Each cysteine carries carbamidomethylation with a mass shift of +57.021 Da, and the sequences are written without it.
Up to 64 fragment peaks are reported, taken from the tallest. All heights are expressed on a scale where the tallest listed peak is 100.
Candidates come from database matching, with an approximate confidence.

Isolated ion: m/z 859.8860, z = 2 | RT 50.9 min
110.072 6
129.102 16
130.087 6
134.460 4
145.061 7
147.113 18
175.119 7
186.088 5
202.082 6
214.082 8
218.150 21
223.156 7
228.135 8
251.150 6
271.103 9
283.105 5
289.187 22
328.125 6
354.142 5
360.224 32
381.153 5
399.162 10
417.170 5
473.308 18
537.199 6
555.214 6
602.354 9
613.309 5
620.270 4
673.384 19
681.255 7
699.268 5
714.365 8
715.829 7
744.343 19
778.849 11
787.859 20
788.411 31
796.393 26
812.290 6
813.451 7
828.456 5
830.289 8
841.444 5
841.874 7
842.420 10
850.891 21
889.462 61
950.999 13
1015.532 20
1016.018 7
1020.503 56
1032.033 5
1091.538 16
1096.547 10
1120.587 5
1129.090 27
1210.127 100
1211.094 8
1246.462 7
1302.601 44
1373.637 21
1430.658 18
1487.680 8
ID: GSSGGAN(-17.03)GGAMTDAEIAAAK - 70%
Measured neutral mass: 1717.757 Da
Assigned peaks: 129.102 y1-18 | 130.087 y1-17 | 145.061 b2 | 147.113 y1 | 186.088 internal-GGA | 202.082 internal-SGG | 214.082 b3-18 | 218.150 y2 | 271.103 b4-18 | 283.105 internal-GGAN(-17.03) | 289.187 y3 | 328.125 b5-18 | 360.224 y4 | 399.162 b6-18 | 417.170 b6 | 473.308 y5 | 602.354 y6 | 673.384 y7 | 681.255 b10-18 | 699.268 b10 | 715.829 y16^2 | 744.343 y17^2 | 778.849 y18-18^2 | 787.859 y18^2 | 788.411 y8 | 889.462 y9 | 1020.503 y10 | 1091.538 y11 | 1246.462 b15 | 1302.601 y14 | 1373.637 y15 | 1430.658 y16 | 1487.680 y17

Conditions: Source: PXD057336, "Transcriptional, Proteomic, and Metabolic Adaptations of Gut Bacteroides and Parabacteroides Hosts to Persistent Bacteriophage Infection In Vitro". Protease for the digest: trypsin. Fragmentation: HCD; instrument: Orbitrap Exploris 480.